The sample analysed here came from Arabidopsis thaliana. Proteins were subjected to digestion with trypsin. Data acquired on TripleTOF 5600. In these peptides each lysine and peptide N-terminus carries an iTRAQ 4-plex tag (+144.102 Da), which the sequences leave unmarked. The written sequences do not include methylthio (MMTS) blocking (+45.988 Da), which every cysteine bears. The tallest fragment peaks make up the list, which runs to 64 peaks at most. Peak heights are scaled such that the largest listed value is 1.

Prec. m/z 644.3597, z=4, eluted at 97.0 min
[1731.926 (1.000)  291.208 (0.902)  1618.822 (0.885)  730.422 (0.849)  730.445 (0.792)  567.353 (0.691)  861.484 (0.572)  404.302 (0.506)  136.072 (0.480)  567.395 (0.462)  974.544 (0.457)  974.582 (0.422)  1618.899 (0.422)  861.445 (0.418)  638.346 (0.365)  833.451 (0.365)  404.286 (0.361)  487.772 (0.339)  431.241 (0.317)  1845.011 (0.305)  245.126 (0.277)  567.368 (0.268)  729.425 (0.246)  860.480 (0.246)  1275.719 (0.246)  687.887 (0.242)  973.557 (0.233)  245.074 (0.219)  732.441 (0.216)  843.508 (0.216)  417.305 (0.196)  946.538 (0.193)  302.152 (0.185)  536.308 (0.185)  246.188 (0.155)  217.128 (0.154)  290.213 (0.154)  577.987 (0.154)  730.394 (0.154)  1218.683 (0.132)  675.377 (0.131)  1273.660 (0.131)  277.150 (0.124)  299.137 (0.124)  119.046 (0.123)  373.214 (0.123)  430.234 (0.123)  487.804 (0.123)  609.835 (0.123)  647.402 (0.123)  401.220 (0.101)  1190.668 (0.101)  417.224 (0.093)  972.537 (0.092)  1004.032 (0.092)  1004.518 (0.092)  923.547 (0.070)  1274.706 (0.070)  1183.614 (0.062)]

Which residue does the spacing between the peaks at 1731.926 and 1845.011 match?
The spacing of 113.085 matches leucine or isoleucine (L/I), whose residue mass is 113.084.

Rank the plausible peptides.
KEEGEIPFGVEDLLYYIK (0.99)

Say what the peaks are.
b(13) 1731.926
b(12) 1618.822
y(4) 730.422
y(2) 404.302
b(6) 974.544
b(5) 861.445
b(9)++ 638.346
b(6)++ 487.772
b(14) 1845.011
y(3) 567.368
b(10)++ 687.887
y(5) 843.508
b(1) 417.305
int(PFG) 302.152
b(7)++ 536.308
b(8) 1218.683
b(8)++ 609.835
a(3) 647.402
int(PFGV) 401.220
a(8) 1190.668
b(15)++ 1004.518
y(8)-NH3 1183.614

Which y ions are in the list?
y2, y3, y4 and y5.

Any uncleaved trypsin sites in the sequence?
1, after K1.

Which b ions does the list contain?
b1, b5, b6, b7, b8, b9, b10, b12, b13, b14 and b15.